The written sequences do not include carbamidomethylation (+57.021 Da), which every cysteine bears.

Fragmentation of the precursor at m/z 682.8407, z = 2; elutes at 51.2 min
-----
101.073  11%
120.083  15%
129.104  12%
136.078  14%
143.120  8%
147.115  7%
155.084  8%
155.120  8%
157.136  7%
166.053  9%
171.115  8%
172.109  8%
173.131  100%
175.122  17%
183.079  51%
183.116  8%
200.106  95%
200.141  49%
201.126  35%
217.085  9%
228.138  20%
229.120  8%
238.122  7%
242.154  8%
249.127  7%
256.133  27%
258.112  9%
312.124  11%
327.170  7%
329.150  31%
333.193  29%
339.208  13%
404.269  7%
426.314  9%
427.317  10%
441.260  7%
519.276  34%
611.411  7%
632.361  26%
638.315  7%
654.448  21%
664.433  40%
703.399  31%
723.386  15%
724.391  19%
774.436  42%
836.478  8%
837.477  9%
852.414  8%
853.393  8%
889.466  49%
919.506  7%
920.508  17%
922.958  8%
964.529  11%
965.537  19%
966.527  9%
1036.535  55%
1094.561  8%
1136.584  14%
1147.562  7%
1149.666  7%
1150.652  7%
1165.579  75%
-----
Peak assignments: {"200.11": "b2", "1165.58": "y10", "1036.54": "y9", "183.08": "b2-NH3", "889.47": "y8", "774.44": "y7", "519.28": "y4", "703.40": "y6", "329.15": "b3", "333.19": "y3", "632.36": "y5", "175.12": "y1", "120.08": "immonium F", "101.07": "immonium Q", "312.12": "b3-NH3", "258.11": "int. QE", "172.11": "a2", "638.32": "y11-H2O++", "1147.56": "y10-H2O"}
ID: AQEFDAALWGTR 90%
PTMs: none
Chemical formula: C61H89N17O19
Calculated mass: 1363.6521 Da
Mass error: +10.8 ppm
Share of listed intensity explained: 48%
Backbone bonds with an ion: 9 of 11
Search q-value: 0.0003

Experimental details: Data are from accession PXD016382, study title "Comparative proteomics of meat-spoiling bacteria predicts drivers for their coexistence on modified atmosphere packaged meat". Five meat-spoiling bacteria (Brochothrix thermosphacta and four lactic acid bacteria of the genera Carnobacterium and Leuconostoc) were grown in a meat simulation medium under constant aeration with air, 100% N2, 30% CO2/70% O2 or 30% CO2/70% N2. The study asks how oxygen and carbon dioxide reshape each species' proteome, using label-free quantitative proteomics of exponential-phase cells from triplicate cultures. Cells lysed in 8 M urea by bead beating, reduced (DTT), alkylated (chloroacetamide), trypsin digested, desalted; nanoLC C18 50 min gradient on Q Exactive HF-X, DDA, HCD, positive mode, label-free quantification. Digestion protease: trypsin. These are HCD spectra acquired on Q Exactive HF-X.